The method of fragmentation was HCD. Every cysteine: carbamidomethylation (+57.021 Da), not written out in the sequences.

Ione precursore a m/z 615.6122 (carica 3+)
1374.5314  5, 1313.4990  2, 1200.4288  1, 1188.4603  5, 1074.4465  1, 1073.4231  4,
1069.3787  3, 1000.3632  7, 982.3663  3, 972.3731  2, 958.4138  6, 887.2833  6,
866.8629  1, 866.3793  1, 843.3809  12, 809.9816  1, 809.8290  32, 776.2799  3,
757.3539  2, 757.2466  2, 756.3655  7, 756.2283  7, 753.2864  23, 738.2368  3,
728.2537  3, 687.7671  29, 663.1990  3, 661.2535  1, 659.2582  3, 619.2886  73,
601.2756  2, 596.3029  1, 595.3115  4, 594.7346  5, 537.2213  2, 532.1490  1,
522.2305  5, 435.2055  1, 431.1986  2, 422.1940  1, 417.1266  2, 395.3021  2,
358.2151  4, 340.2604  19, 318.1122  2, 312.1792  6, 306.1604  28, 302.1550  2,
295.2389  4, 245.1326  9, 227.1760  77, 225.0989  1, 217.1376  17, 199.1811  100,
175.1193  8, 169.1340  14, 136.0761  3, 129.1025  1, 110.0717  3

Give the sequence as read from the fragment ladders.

Precursor (3+) at m/z 615.6122: neutral mass 1843.815 Da.

y ladder, starting at 19.018 for water plus a proton, read from the C-terminus:
y1 175.1193: +156.1015 = R
y2 306.1604: +131.0411 = M
y3 435.2055: +129.0451 = E
y4 522.2305: +87.0250 = S
y5 619.2886: +97.0581 = P
y7 843.3809: +224.0923 = a gap that fits H + S (order open)
y8 958.4138: +115.0329 = D
y10 1188.4603: +230.0465 = a gap consistent with D + D
y(n) 1374.5314: +186.0711 = a gap that fits W, or A + D, or E + G (order open)
Taking the last y ion from MH+ leaves 470.29 = an unresolved gap

b series, N-terminal end first, starting from the mass of a proton (1.007):
b2 227.1760: +226.1687 = a gap consistent with L/I + L/I
b3 340.2604: +113.0844 = L/I

Given the precursor mass, the b ion at 340.2604 and the y ion at 1374.5314 break bonds that are 131.04 apart: M

Together the steps give {226.1687}LM{186.0711}{230.0465}D{224.0923}PSEMR, with each open stretch written as its mass. Leu and Ile weigh the same, so both are written L.

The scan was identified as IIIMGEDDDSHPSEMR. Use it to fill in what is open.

The gap of 226.1687 is II, calculated 226.168.
The gap of 186.0711 is GE, calculated 186.064.
The gap of 230.0465 is DD, calculated 230.054.
The gap of 224.0923 is SH, calculated 224.091.
Whole peptide: calculated 1843.808 Da, measured 1843.815.

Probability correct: 0.99
Annotation:
ion	m/z
y1	175.1193
y2	306.1604
y3	435.2055
y4	522.2305
y5	619.2886
y7	843.3809
y7 2+	422.1940
y8	958.4138
y9 2+	537.2213
y10	1188.4603
y10 2+	594.7346
y11 2+	659.2582
y12	1374.5314
y12 2+	687.7671
y13 2+	753.2864
y14 2+	809.8290
y15 2+	866.3793
b2	227.1760
b3	340.2604
y5-H2O	601.2756
a2	199.1811
internal IM-CO	217.1376
internal SH	225.0989
internal IM	245.1326
internal IMG	302.1550
internal MGE	318.1122
internal IIM	358.2151
internal GEDD	417.1266
internal IMGE	431.1986
Imm-H	110.0717